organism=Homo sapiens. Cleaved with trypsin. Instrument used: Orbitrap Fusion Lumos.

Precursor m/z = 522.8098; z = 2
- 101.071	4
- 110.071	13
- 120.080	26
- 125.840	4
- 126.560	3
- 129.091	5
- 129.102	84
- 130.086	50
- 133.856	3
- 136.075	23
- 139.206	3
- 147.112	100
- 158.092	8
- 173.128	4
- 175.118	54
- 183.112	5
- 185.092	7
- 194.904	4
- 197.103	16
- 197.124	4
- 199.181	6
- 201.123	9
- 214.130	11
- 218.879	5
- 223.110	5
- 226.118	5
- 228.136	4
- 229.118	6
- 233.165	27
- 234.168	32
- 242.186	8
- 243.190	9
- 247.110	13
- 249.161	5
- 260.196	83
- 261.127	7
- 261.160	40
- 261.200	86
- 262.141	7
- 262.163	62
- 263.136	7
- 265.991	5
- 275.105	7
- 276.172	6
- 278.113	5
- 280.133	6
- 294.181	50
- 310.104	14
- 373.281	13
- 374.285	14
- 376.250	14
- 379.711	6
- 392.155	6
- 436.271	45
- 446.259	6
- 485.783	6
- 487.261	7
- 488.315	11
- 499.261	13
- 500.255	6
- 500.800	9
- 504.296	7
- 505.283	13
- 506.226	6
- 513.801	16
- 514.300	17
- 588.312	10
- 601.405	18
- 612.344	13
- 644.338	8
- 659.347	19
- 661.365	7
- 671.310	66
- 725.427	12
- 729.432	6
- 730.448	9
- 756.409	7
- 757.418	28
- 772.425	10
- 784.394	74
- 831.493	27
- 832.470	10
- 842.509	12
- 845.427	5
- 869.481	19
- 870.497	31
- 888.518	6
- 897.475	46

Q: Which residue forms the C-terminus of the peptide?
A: Arginine, i.e. R.

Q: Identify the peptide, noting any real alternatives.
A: GRTELSLLR
Chance of being right: 0.99

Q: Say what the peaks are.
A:
158.092,y_1-NH3
175.118,y_1
197.103,b_2-NH3
214.130,b_2
485.783,y_8-NH3++
488.315,y_4
513.801,parent-H2O++
514.300,parent-NH3++
601.405,y_5
644.338,b_6
730.448,y_6
757.418,b_7
831.493,y_7
842.509,a_8
870.497,b_8
Probable second peptide in the scan: GDNRLDLLK (2+, m/z 522.29): y_1 147.112, y_2 260.196, y_3 373.281, b_6 671.310, b_7 784.394, b_8 897.475